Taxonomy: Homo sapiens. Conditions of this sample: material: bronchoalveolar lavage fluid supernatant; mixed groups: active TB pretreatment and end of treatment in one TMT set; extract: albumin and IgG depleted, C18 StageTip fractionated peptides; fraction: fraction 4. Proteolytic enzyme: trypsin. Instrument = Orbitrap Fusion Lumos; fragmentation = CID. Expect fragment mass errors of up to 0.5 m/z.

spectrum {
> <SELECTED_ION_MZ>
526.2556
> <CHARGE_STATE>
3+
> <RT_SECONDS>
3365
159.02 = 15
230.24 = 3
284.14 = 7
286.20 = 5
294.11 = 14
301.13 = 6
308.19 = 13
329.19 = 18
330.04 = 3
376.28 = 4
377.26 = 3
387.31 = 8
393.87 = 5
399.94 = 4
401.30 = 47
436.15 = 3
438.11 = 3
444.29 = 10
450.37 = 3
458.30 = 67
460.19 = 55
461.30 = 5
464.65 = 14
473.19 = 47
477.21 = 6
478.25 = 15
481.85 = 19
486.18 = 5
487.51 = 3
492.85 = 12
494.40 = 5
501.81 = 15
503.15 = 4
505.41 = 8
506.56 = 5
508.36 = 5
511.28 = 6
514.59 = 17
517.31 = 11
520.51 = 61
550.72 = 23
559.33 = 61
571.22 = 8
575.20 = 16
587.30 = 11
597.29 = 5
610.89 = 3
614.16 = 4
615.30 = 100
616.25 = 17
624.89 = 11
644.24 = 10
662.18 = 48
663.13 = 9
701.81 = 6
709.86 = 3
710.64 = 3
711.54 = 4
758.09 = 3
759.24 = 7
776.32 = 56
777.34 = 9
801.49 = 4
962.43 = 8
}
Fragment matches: {"329.19": "y3", "460.19": "y4", "575.20": "y5", "662.18": "y6", "776.32": "y7", "962.43": "y8", "481.85": "y8(2+)", "478.25": "b2", "615.30": "b3", "308.19": "b3(2+)", "801.49": "b4", "401.30": "b4(2+)", "458.30": "b5(2+)", "501.81": "b6(2+)", "559.33": "b7(2+)", "624.89": "b8(2+)", "701.81": "b10(2+)", "644.24": "y6-H2O", "759.24": "y7-NH3", "597.29": "b3-H2O", "492.85": "b6-H2O(2+)", "587.30": "a3", "520.51": "precursor-H2O(3+)", "159.02": "W immonium", "461.30": "y4 13C", "616.25": "b3 13C", "663.13": "y6 13C", "777.34": "y7 13C"}
Ranked matches:
- [TMT6plex]-FTHWNSDMPGR, very strong
PTMs: a TMT 6/10/11-plex tag on the N-terminus
Molecular formula: C67[13C]4H102N19[15N]O19S
Calculated mass: 1575.7455 Da
Mass error: -0.4 ppm
Source protein: Macrophage mannose receptor 1 (MRC1, P22897)
Precursor neutral mass: 1575.745 Da
Order not fixed by the main ion series: F1-T2, P9-G10